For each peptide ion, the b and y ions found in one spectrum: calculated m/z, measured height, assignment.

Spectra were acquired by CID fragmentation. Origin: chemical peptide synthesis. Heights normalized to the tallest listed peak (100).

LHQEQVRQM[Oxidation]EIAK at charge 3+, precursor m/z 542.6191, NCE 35
166.121 1 y3++
190.108 1 b3++
218.150 1 y2
230.642 1 y4++
251.150 24 b2
304.160 1 y5++
318.659 1 b5++
331.234 3 y3
368.189 1 y6++
368.193 1 b6++
379.209 3 b3
446.239 2 y7++
446.243 2 b7++
460.277 1 y4
495.774 1 y8++
508.251 3 b4
510.273 1 b8++
559.803 3 y9++
583.790 1 b9++
607.312 1 y5
624.324 9 y10++
636.310 1 b5
648.312 10 b10++
688.354 100 y11++
704.854 5 b11++
735.371 1 y6
735.378 1 b6
740.372 8 b12++
756.883 4 y12++
891.472 1 y7
891.480 1 b7
990.540 1 y8
1019.538 1 b8
1118.599 1 y9
1166.573 1 b9
1247.641 1 y10

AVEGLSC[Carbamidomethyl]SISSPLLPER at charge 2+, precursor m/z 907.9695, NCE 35
300.155 1 b3
304.162 1 y2
357.177 1 b4
401.214 100 y3
470.261 3 b5
506.295 1 y9++
514.298 14 y4
557.293 3 b6
627.382 2 y5
629.827 1 y11++
673.343 1 y12++
717.324 4 b7
724.435 71 y6
758.395 3 y14++
804.356 4 b8
811.467 40 y7
822.917 11 y15++
872.451 2 y16++
898.499 44 y8
917.440 5 b9
1004.472 17 b10
1011.583 9 y9
1091.504 16 b11
1098.615 12 y10
1188.557 1 b12
1258.646 13 y11
1301.641 11 b13
1345.678 19 y12
1414.725 83 b14
1458.762 1 y13
1511.777 1 b15
1515.784 2 y14
1640.820 3 b16
1644.826 1 y15

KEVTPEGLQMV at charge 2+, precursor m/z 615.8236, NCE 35
249.127 19 y2
258.145 6 b2
278.160 1 b5++
357.213 23 b3
371.193 5 b7++
377.185 10 y3
458.261 88 b4
490.269 2 y4
491.764 21 b9++
547.291 6 y5
555.314 1 b5
557.284 100 b10++
676.333 2 y6
684.356 13 b6
741.378 4 b7
773.386 88 y7
854.462 33 b8
874.434 32 y8
973.502 2 y9
982.520 59 b9
1102.545 1 y10
1113.561 5 b10